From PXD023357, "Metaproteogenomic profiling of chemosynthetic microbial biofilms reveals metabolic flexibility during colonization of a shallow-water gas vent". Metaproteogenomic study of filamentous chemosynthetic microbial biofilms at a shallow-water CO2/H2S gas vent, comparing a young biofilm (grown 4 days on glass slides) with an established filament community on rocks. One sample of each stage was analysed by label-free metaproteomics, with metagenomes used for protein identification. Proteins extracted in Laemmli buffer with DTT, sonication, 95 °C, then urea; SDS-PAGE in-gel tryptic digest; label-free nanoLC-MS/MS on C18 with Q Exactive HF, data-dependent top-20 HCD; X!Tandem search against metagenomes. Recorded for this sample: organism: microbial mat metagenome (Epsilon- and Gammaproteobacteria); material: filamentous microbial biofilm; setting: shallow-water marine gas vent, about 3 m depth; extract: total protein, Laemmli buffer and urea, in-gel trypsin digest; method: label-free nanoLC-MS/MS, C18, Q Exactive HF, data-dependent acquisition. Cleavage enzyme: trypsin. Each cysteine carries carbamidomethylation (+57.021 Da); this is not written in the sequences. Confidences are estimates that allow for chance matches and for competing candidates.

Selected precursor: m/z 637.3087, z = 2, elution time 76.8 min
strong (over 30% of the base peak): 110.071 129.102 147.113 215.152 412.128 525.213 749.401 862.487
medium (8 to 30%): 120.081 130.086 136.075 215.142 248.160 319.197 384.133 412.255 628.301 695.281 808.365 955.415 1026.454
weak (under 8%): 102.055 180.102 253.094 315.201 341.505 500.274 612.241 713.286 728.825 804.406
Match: (+42.01)-MDHVSTIEATK
Assignment confidence: very strong, 99%
Modifications: acetylation on the N-terminus; Elemental formula: C53H88N14O20S; Intensity explained: 55%; Cleavages seen: 6 of 10; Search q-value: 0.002; Measured neutral mass: 1272.603 Da
Peaks accounted for: 147.113 y1 | 248.160 y2 | 319.197 y3 | 749.401 y7 | 525.213 b4 | 612.241 b5 | 713.286 b6 | 955.415 b8 | 1026.454 b9 | 129.102 y1-H2O | 130.086 y1-NH3 | 695.281 b6-H2O | 808.365 b7-H2O | 628.301 prec-H2O^2 | 253.094 internal DH | 102.055 Imm-E | 110.071 Imm-H